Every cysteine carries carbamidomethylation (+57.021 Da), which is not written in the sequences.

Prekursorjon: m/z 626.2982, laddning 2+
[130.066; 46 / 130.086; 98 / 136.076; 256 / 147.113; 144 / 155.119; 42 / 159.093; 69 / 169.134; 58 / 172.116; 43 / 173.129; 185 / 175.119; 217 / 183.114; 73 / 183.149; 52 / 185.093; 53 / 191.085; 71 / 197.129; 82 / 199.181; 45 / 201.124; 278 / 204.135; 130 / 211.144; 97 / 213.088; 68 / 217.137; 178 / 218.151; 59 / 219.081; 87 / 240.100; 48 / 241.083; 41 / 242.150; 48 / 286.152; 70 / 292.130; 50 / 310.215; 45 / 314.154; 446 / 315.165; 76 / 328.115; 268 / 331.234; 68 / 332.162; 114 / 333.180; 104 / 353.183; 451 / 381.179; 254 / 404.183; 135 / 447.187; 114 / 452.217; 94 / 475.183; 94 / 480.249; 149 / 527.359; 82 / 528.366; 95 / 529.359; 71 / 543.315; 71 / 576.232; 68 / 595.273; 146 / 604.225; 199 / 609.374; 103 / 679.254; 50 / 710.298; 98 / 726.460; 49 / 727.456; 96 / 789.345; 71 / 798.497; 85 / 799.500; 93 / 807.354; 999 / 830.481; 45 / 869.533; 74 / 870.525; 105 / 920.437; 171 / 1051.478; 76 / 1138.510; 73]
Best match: LSMLPDDFEGK, 99%
PTMs: none; Source protein: Vacuolar protein sorting-associated protein 28 homolog (A0A8R2M4U0); Measured neutral mass: 1250.582 Da; Residues whose order the peaks leave open: none
Fragment ions: y7 = 807.354, b3-H2O = 314.154, b2 = 201.124, int. PDD = 328.115, int. PDDFE = 604.225, a2 = 173.129, y8 = 920.437, y4 = 480.249, y5 = 595.273, y1 = 147.113, y7^2 = 404.183, y2 = 204.135, b3 = 332.162, y3 = 333.180, y6 = 710.298, y1-NH3 = 130.086, int. LP = 211.144, int. PDDF = 475.183, int. SM = 219.081, y3-H2O = 315.165, y9 = 1051.478, y10 = 1138.510, b2-H2O = 183.114, int. SM-CO = 191.085, y7-H2O = 789.345, int. PD = 213.088, int. PD-CO = 185.093, int. LP-CO = 183.149

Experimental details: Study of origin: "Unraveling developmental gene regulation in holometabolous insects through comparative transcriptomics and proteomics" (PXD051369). Origin (species): Bombyx mori. Experimental condition: material: whole animal; time: pupa, day 3 post-pupation; stage: pupa. The enzyme used for digestion was trypsin. The instrument was Orbitrap Exploris 480, and the fragmentation method was HCD.